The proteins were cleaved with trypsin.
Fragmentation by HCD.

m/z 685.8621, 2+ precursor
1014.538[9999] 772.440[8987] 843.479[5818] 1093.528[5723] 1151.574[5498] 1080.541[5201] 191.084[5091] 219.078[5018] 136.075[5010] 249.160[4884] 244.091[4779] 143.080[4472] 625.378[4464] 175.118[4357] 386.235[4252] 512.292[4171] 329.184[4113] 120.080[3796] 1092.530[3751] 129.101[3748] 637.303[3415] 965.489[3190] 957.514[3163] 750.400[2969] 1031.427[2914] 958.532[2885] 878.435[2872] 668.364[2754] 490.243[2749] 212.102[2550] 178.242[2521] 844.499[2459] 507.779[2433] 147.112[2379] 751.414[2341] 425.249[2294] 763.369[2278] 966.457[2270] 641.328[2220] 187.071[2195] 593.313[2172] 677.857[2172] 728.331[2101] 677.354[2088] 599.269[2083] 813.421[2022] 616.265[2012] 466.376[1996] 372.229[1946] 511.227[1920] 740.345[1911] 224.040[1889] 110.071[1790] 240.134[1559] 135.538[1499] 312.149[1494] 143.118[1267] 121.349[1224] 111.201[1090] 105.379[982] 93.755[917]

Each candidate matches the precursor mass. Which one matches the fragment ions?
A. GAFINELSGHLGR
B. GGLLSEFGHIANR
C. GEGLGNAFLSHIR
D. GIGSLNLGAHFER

GEGLGNAFLSHIR (C). Matched b and y fragment ions: 1 for A, 1 for B, 11 for C and 1 for D.

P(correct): 99%
Annotation:
ion	m/z
y1	175.12
y4	512.29
y5	625.38
y6	772.44
y7	843.48
y8	957.51
y9	1014.54
y9²⁺	507.78
b2	187.07
b3	244.09
b7	599.27
b8-H2O	728.33
prec-NH3²⁺	677.35
imm. H	110.07
imm. F	120.08
prec-NH3²⁺+i	677.86